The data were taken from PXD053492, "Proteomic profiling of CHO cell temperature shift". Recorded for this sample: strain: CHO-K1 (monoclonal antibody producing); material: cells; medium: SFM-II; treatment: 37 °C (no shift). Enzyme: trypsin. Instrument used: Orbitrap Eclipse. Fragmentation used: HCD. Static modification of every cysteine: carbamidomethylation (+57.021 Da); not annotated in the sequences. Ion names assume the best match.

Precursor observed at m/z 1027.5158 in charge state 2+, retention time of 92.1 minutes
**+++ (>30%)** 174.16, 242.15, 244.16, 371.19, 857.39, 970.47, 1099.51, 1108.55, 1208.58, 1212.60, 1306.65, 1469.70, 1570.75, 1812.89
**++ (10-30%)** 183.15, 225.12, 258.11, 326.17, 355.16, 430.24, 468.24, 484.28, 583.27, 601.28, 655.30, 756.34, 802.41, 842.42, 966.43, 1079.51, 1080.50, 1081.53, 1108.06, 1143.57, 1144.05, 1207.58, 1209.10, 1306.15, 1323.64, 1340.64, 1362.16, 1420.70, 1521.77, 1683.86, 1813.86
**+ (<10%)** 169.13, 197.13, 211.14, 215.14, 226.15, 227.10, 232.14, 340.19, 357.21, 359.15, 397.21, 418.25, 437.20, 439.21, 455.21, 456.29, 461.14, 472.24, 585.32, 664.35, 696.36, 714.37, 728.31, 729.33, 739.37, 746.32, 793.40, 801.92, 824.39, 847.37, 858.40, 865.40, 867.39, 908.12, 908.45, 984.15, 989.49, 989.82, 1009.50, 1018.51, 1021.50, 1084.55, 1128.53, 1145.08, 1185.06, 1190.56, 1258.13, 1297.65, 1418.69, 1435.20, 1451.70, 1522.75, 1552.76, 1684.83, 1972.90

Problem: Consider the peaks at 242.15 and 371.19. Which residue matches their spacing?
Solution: The gap comes to 129.04. The residue that fits is glutamate (E), residue mass 129.04.

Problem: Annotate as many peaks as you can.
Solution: {"439.21": "y3 +YEK", "655.30": "y5 +SE", "756.34": "y6 +T", "857.39": "y7 +T", "970.47": "y8 +I", "1099.51": "y9 +E", "1212.60": "y10 +L", "1340.64": "y11 +Q", "1469.70": "y12 +E", "1570.75": "y13 +T", "1812.89": "y15 +EI", "242.15": "b2 +IQ", "371.19": "b3 +E", "484.28": "b4 +I", "585.32": "b5 +T", "714.37": "b6 +E", "842.42": "b7 +Q", "1084.55": "b9 +LE", "1323.64": "y11-NH3", "1451.70": "y12-H2O", "225.12": "b2-NH3", "696.36": "b6-H2O", "1018.51": "precursor-H2O(2+)", "359.15": "internal TEQ", "472.24": "internal QEIT"}

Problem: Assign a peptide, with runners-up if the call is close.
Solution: IQEITEQLEITTSEYEK
Reliability: probable
Lower-ranked matches: none

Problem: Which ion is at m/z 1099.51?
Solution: That peak, m/z 1099.51, is y9: the last 9 residues (EITTSEYEK), charge 1+.

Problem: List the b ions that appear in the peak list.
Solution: b2, b3, b4, b5, b6, b7 and b9.

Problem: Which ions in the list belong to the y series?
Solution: y3, y5, y6, y7, y8, y9, y10, y11, y12, y13 and y15.

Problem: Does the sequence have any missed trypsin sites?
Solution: No missed cleavages.